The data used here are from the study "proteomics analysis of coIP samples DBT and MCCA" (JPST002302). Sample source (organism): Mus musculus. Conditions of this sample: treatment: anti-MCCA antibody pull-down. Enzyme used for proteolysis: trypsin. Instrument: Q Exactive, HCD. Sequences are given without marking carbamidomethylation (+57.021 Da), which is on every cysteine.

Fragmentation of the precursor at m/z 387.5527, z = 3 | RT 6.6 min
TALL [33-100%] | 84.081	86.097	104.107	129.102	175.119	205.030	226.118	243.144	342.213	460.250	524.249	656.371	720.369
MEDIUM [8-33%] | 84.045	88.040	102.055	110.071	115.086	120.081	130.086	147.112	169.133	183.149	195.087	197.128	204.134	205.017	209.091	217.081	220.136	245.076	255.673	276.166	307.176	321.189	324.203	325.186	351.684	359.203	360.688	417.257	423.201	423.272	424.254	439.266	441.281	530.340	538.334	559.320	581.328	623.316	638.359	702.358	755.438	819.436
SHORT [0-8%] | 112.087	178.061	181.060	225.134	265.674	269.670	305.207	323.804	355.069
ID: VNKVPVTM[Oxidation]TR
Confidence in the match: 0.99
Elemental formula: C49H89N15O15S; Precursor mass error: -1.8 ppm; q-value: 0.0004; Source protein: Titin (Ttn, A2ASS6); Location: 31770-31779; Species: Mus musculus; Measured neutral mass: 1159.636 Da; Order not shown by the fragments: V1-K3
Annotation:
84.081 → immonium K-NH3
112.087 → immonium R-NH3
175.119 → y1
269.670 → b5++
276.166 → y2
324.203 → b3-H2O
325.186 → b3-NH3
342.213 → b3
351.684 → y6-H2O++
359.203 → y3-CH4SO
360.688 → y6++
423.201 → y3
423.272 → b4-H2O
424.254 → b4-NH3
439.266 → internal-NKVP
441.281 → b4
460.250 → y4-CH4SO
524.249 → y4
538.334 → b5
559.320 → y5-CH4SO
623.316 → y5
656.371 → y6-CH4SO
702.358 → y6-H2O
720.369 → y6
755.438 → y7-CH4SO
819.436 → y7